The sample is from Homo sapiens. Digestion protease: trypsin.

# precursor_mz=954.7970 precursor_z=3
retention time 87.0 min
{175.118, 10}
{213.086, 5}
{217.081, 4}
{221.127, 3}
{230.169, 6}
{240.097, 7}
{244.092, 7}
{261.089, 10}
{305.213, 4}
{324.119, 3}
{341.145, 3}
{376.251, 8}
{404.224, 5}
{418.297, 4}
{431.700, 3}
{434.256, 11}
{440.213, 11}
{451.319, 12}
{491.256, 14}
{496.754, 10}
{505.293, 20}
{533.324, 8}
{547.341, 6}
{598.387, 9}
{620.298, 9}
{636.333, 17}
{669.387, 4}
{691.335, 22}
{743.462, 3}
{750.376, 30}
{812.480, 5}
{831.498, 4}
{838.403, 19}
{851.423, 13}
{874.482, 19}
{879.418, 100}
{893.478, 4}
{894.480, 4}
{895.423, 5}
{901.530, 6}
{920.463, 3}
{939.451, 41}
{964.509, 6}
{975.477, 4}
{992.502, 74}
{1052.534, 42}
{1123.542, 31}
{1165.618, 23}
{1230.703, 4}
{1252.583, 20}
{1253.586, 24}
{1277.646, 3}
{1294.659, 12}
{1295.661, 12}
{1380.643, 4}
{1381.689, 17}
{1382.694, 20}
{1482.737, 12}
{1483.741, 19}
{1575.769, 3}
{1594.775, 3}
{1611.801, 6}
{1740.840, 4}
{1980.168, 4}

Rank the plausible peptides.
[TMTpro]-AEMNELMEQTSEIITFAESGTAR - 0.99

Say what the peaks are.
175.118,y1
404.224,y4
491.256,y5
620.298,y6
691.335,y7
838.403,y8
939.451,y9
1052.534,y10
1165.618,y11
1294.659,y12
1381.689,y13
1482.737,y14
376.251,b1
505.293,b2
636.333,b3
750.376,b4
879.418,b5
992.502,b6
1123.542,b7
1252.583,b8
1380.643,b9
975.477,b6-NH3
851.423,a5
964.509,a6
217.081,int(SE)
244.092,int(NE)
261.089,int(EM)
305.213,whole tag
1253.586,b8 isotope
1295.661,y12 isotope
1382.694,y13 isotope
1483.741,y14 isotope

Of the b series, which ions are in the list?
b1, b2, b3, b4, b5, b6, b7, b8 and b9.

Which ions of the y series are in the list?
y1, y4, y5, y6, y7, y8, y9, y10, y11, y12, y13 and y14.

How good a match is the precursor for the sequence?
The calculated m/z comes out at 954.7989, for an error of -2.0 ppm.